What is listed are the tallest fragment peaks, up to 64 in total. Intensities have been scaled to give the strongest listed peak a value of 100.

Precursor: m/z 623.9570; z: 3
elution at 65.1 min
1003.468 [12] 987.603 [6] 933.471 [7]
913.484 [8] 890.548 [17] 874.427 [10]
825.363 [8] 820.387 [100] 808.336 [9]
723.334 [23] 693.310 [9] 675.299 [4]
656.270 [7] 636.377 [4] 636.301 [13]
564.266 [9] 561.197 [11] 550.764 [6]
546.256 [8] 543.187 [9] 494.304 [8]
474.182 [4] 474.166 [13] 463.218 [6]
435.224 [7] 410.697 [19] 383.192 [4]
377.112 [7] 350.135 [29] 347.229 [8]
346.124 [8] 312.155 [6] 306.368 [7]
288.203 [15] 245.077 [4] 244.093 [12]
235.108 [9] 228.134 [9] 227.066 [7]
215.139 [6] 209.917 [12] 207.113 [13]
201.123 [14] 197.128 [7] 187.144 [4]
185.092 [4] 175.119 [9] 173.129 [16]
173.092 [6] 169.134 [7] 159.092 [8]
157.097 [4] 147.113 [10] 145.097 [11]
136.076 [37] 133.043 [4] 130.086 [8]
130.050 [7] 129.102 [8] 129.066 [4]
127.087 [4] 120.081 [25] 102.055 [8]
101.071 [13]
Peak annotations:
ion	m/z
immonium Q	101.071
immonium E	102.055
y1-H2O	129.102
y1-NH3	130.086
immonium C(cam)	133.043
immonium Y	136.076
y1	147.113
PS-CO internal	157.097
SL-CO internal	173.129
PS internal	185.092
LT-CO internal	187.144
LT-H2O internal	197.128
SL internal	201.123
a2	207.113
LT internal	215.139
ED-H2O internal	227.066
b2	235.108
DQ internal	244.093
ED internal	245.077
TED internal	346.124
y3	347.229
b3	350.135
SC(cam)E internal	377.112
y7²⁺	410.697
a4	435.224
b4	463.218
PSC(cam)E internal	474.166
TEDQ internal	474.182
b5-H2O	546.256
PSC(cam)ES internal	561.197
b5	564.266
y5	636.301
b6-H2O	675.299
b6	693.310
y6	723.334
b7	808.336
y7	820.387
y8	933.471
Likeliest peptide: YADLTEDQLPSC(cam)ESLK as its M+1 isotope
Est. probability: 0.90
Not ruled out: none
Calculated mass: 1867.8510 Da; Matched intensity: 68%; Source protein: Phosphoglycerate mutase 1 (PGAM1, P18669); Position in protein: 142-157; Taxon: Homo sapiens; Precursor neutral mass: 1868.849 Da (M+1 peak); Order taken from the database: Y1-A2, C12-E13, S14-L15

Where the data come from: The sample material stems from Homo sapiens. Conditions of this sample: material: T lymphocyte nuclei; silac mix: resting vs IL-2 stimulated 5 min. Protease for the digest: trypsin. The technique used to fragment the peptides was HCD.